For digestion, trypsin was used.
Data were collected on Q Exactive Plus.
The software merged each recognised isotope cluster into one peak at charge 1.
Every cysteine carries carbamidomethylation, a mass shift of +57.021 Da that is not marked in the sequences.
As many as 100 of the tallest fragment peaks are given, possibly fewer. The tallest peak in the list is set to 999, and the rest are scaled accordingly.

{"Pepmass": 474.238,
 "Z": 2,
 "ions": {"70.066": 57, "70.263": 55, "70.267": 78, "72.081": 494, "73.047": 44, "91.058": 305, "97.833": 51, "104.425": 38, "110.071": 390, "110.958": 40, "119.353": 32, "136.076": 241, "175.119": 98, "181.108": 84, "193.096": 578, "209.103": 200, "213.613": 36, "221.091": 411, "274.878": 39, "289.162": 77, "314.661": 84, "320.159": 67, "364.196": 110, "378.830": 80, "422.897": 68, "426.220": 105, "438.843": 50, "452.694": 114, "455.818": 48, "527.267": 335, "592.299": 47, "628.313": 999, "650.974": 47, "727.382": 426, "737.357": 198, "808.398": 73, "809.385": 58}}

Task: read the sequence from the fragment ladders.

Neutral precursor mass: 946.461 Da, from m/z 474.238 at charge 2+.

y series (read from the C-terminus; start 19.018, water plus a proton):
y1 175.119: +156.101 = R
y2 289.162: +114.043 = N
y3 426.220: +137.058 = H
y4 527.267: +101.047 = T
y5 628.313: +101.046 = T
y6 727.382: +99.069 = V
Step from the last y ion to MH+: 220.09 = a gap, perhaps G + Y

Take a proton (1.007) as the start and read the b series from the N-terminus:
b2 221.091: +220.084 = a gap, perhaps G + Y
b3 320.159: +99.068 = V

These steps get as far as <220.084>VTTHNR, leaving the gaps open.

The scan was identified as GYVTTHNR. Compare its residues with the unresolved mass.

220.084 Da is GY, whose residues add up to 220.085.
Total: 946.462 Da calculated, 946.461 Da from the precursor.

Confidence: firm, 99%
Peak identities: 175.119 (y1) | 289.162 (y2) | 426.220 (y3) | 527.267 (y4) | 628.313 (y5) | 314.661 (y5++) | 727.382 (y6) | 364.196 (y6++) | 221.091 (b2) | 320.159 (b3) | 193.096 (a2) | 72.081 (immonium V) | 110.071 (immonium H) | 136.076 (immonium Y)